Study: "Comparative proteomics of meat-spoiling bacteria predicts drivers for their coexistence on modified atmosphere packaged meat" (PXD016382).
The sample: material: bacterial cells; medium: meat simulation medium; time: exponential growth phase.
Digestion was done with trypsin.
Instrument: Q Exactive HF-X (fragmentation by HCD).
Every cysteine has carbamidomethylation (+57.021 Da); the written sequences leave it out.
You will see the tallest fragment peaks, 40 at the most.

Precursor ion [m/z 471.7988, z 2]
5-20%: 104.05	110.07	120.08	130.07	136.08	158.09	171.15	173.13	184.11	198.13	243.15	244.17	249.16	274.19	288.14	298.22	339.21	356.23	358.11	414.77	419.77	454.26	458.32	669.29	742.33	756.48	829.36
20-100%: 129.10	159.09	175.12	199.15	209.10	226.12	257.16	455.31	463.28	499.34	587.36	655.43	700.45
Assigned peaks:
* 158.09 = y_1-NH3
* 175.12 = y_1
* 226.12 = b_2-NH3
* 243.15 = b_2
* 257.16 = y_2-NH3
* 274.19 = y_2
* 339.21 = b_3-NH3
* 356.23 = b_3
* 414.77 = y_7 2+
* 458.32 = y_4
* 463.28 = prec-NH3 2+
* 587.36 = y_5
* 700.45 = y_6
Peptide: NKIEAIVR
P(correct): 0.99
Theoretical neutral mass: 941.5658 Da; Error: +18.3 ppm; Explained intensity: 53%; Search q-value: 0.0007; Protein: Proline--tRNA ligase (proS, A0A2X0R1A9); Protein positions: 51-58; Species: Brochothrix thermosphacta; Residues whose order the peaks leave open: A5-I6